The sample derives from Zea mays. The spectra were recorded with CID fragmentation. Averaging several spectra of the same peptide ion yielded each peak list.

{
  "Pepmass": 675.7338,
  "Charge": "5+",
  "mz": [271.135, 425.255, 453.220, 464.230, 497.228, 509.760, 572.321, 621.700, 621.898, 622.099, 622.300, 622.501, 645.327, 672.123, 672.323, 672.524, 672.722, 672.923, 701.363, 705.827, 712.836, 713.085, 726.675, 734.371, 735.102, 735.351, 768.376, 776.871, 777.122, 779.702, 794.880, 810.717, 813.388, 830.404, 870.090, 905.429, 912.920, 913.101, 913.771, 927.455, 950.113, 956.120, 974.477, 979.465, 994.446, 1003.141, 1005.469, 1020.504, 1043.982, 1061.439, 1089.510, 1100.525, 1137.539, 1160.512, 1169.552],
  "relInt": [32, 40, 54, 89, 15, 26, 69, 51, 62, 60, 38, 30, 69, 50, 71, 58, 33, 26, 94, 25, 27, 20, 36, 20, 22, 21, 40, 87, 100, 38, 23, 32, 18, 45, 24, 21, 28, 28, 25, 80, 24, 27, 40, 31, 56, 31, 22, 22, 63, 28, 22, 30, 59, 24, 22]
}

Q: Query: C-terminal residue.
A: Arginine [R].

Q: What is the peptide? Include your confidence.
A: QAAPAAQETAVHIVYVDRPEDADPEEFHIR (prob. 99%)

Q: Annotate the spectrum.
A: 271.135 [b3], 425.255 [y3], 464.230 [y7++], 497.228 [internal-PAAQE], 572.321 [y4], 621.700 [y27^5], 621.898 [y27^5 isotope], 622.099 [y27^5 2nd isotope], 622.300 [y27^5 3rd isotope], 672.123 [precursor-H2O^5], 672.323 [precursor-NH3^5], 672.524 [precursor-NH3^5 isotope], 672.722 [precursor-NH3^5 2nd isotope], 672.923 [precursor-NH3^5 3rd isotope], 701.363 [y5], 779.702 [y19+++], 830.404 [y6], 870.090 [y22+++], 912.920 [y15++], 913.101 [y23+++], 927.455 [y7], 979.465 [y25+++], 994.446 [y16++], 1003.141 [y26+++], 1020.504 [b11-H2O], 1043.982 [y17++], 1100.525 [y18++]